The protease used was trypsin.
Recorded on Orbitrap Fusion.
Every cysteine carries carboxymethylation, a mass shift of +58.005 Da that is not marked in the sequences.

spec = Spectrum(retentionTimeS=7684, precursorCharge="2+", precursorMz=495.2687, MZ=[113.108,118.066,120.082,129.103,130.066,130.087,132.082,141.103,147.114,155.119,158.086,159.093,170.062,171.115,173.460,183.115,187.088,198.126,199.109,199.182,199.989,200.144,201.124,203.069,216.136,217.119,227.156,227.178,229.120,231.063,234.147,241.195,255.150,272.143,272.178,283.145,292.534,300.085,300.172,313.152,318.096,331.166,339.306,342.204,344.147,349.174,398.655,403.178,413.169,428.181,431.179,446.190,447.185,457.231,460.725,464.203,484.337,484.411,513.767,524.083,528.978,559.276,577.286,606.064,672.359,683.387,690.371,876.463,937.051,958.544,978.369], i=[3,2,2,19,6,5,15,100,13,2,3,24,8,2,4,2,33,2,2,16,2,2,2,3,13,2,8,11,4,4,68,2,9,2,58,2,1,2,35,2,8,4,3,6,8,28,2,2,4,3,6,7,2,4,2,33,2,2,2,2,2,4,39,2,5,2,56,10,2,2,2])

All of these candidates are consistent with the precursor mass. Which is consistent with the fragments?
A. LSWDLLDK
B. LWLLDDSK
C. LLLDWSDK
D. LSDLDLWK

Best fit: B
Matched b and y fragment ions: 3 for A, 7 for B, 4 for C and 3 for D.

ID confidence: confident, 99%
Peak identities:
147.114	y1 +K
234.147	y2 +S
349.174	y3 +D
464.203	y4 +D
577.286	y5 +L
690.371	y6 +L
300.172	b2 +LW
129.103	y1-H2O
130.087	y1-NH3
216.136	y2-H2O
217.119	y2-NH3
331.166	y3-H2O
446.190	y4-H2O
559.276	y5-H2O
672.359	y6-H2O
272.178	a2
199.182	LL-CO internal
201.124	LD-CO internal
203.069	DS internal
227.178	LL internal
229.120	LD internal
231.063	DD internal
300.085	DDS-H2O internal
318.096	DDS internal
342.204	LLD internal
344.147	LDD internal
431.179	LDDS internal
457.231	LLDD internal
159.093	immonium W